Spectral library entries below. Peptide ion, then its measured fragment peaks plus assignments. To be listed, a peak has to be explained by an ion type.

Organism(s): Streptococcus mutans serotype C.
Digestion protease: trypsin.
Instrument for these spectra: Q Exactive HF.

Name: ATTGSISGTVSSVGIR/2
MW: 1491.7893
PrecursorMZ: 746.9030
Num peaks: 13
175.119 8 y(1)
228.097 4 TGS-18 internal
246.109 4 TGS internal
345.222 5 y(3)
400.180 14 b(5)-18
618.355 19 y(6)
717.421 7 y(7)
818.467 6 y(8)
875.495 45 y(9)
962.527 100 y(10)
1075.604 23 y(11)
1162.635 15 y(12)
1219.648 14 y(13)
Est. probability: 99%

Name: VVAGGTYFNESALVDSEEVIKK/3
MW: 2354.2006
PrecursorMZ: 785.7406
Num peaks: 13
171.149 100 a(2)
199.144 47 b(2)
275.210 10 y(2)
832.476 15 y(7)
947.502 51 y(8)
1046.567 45 y(9)
1159.652 10 y(10)
1160.652 12 y(10) 13C
1230.677 11 y(11)
1317.728 16 y(12)
1446.755 13 y(13)
1560.804 26 y(14)
1707.856 12 y(15)
Est. probability: 99%